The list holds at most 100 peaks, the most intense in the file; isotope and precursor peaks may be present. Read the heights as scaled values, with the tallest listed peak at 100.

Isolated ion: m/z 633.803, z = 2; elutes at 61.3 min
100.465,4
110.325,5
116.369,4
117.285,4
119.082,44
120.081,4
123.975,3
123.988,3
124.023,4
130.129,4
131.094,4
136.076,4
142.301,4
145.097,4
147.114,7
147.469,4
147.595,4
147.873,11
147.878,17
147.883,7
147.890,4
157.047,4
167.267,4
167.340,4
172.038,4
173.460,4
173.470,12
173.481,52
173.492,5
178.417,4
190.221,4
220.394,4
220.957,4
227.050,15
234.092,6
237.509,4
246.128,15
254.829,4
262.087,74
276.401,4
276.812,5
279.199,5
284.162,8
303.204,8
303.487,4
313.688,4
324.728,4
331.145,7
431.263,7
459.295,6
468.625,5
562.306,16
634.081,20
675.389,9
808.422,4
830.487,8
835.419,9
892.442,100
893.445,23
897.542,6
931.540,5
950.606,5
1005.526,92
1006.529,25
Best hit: TC(cam)IGC(cam)LMQGVK
How sure: 99%
Other contenders: none close
Mods: carbamidomethylation on C2 and carbamidomethylation on C5; Chemical formula: C51H91N15O16S3; Theoretical neutral mass: 1265.5930 Da; Explained intensity: 51%; Source protein: Saccharopine dehydrogenase (lys1, Q72F00); Location: 307-317; Protein's organism: Nitratidesulfovibrio vulgaris; Neutral mass: 1265.591 Da; Order taken from the database: T1-C2, G9-V10
Labelled peaks: y1 = 147.114, a2 = 234.092, b2 = 262.087, y3 = 303.204, int C(cam)IG = 331.145, y4 = 431.263, y5 = 562.306, y6 = 675.389, y7 = 835.419, y8 = 892.442, y8+i = 893.445, y9 = 1005.526, y9+i = 1006.529

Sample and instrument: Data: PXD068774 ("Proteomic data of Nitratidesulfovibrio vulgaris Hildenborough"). Sample origin: Nitratidesulfovibrio vulgaris str. Hildenborough. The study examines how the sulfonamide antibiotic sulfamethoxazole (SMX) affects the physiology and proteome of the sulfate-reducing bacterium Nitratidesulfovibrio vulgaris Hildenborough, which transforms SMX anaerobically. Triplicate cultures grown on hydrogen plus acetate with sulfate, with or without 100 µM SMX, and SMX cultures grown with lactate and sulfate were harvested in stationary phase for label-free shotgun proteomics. Proteolytic enzyme: trypsin. Instrument and fragmentation method: Orbitrap Fusion, HCD.